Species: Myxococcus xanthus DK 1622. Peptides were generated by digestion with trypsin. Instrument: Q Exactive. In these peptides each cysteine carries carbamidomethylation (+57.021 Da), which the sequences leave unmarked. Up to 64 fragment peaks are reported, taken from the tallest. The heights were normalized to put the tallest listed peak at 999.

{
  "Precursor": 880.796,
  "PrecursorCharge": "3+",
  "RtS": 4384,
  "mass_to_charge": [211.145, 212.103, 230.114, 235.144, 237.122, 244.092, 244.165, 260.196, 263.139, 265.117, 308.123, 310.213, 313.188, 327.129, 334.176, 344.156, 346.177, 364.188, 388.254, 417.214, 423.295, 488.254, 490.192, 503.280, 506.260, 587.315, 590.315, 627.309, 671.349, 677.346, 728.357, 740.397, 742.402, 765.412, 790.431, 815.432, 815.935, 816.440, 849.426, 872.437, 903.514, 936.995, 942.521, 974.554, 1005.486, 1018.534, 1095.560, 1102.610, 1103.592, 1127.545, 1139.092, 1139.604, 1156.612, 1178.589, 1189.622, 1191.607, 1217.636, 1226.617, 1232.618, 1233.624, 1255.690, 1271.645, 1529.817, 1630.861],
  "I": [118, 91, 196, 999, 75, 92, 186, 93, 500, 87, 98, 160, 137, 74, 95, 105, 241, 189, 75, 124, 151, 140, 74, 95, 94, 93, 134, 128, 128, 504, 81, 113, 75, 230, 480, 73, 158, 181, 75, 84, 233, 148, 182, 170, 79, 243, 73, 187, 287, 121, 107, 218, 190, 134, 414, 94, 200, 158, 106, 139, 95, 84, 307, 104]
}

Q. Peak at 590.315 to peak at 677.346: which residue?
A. The two peaks differ by 87.031; this matches serine (S), residue mass 87.032.

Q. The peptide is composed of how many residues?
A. It has 25 residues.

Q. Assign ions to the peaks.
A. 260.196 = y2+, 388.254 = y3+, 503.280 = y4+, 590.315 = y5+, 677.346 = y6+, 790.431 = y7+, 903.514 = y8+, 974.554 = y9+, 1102.610 = y11+, 1217.636 = y12+, 1529.817 = y15+, 765.412 = y15++, 1630.861 = y16+, 815.935 = y16++, 936.995 = y18++, 1018.534 = y19++, 1103.592 = y21++, 1139.092 = y22++, 1189.622 = y23++, 263.139 = b2+, 364.188 = b3+, 346.177 = b3-H2O+, 417.214 = b4-H2O+, 587.315 = b6-H2O+, 235.144 = a2+, 212.103 = internal TAG-H2O, 230.114 = internal TAG, 237.122 = internal YT-CO, 244.092 = internal DQ, 265.117 = internal YT, 313.188 = internal PSK, 334.176 = internal GLY, 816.440 = y16++ isotope

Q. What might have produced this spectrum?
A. VYTAGLYLETPSKDGAAIISSDQIK (very high, 99%)